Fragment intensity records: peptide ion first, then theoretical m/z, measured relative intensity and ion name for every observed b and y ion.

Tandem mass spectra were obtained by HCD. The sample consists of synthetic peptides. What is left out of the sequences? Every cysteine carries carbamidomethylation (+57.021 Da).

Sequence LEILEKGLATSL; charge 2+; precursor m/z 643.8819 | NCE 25
132.102 12 y1
219.134 55 y2
243.134 100 b2
320.182 18 y3
356.218 43 b3
391.219 8 y4
469.302 10 b4
484.295 2 b9^2
504.303 2 y5
522.819 13 y10^2
534.819 8 b10^2
561.324 4 y6
578.335 6 b11^2
587.340 2 y11^2
598.345 10 b5
689.419 15 y7
726.440 3 b6
783.461 5 b7
818.462 46 y8
896.545 26 b8
931.546 66 y9
967.582 31 b9
1044.630 79 y10
1068.630 34 b10
1155.662 9 b11
1173.672 10 y11

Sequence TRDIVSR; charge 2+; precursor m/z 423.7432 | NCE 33
175.119 79 y1
258.156 10 b2
262.151 15 y2
361.219 25 y3
373.183 26 b3
373.219 15 y6^2
474.303 47 y4
486.267 34 b4
585.336 38 b5
589.330 100 y5
672.367 19 b6

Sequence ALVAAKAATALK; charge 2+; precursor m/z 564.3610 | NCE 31
147.113 32 y1
185.128 68 b2
260.197 15 y2
284.197 40 b3
331.234 4 y3
355.234 22 b4
387.248 4 y8^2
422.766 36 y9^2
426.271 13 b5
432.282 7 y4
472.300 100 y10^2
503.319 9 y5
528.842 15 y11^2
574.356 31 y6
625.403 6 b7
696.440 4 b8
702.451 30 y7
773.488 41 y8
797.488 8 b9
844.525 78 y9
868.525 17 b10
943.594 33 y10
981.609 7 b11